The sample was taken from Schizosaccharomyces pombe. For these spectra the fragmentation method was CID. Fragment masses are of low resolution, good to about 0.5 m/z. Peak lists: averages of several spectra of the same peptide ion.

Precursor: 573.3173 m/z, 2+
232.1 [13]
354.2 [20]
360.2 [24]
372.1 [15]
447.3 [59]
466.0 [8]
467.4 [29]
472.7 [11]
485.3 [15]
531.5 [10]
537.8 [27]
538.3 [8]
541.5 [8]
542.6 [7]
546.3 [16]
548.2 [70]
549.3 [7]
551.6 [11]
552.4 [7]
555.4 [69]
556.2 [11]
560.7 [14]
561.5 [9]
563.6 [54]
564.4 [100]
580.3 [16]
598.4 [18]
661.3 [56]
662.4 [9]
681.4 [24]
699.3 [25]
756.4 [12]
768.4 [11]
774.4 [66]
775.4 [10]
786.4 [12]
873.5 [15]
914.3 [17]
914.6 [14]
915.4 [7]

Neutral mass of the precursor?
The m/z less the proton mass (1.00728), all multiplied by 2, is 1144.620 Da.

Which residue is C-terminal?
Arginine (R).

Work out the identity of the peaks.
| m/z | ion |
|---|---|
| 232.1 | y2 +GR |
| 360.2 | y3 +Q |
| 447.3 | y4 +S |
| 548.2 | y5 +T |
| 661.3 | y6 +L |
| 774.4 | y7 +L |
| 873.5 | y8 +V |
| 472.7 | y9 2+ +A |
| 372.1 | b5 |
| 485.3 | b6 +L |
| 598.4 | b7 +L |
| 699.3 | b8 +T |
| 786.4 | b9 +S |
| 914.6 | b10 +Q |
| 756.4 | y7-H2O |
| 354.2 | b5-H2O |
| 580.3 | b7-H2O |
| 681.4 | b8-H2O |
| 768.4 | b9-H2O |
| 564.4 | prec-H2O 2+ |
| 549.3 | y5 isotope |
| 662.4 | y6 isotope |
| 775.4 | y7 isotope |
| 915.4 | b10 isotope |

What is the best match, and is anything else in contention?
GSGAVLLTSQGR
Confidence: almost certain, 99%
Alternative assignments: none in contention

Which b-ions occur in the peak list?
b5, b6, b7, b8, b9 and b10.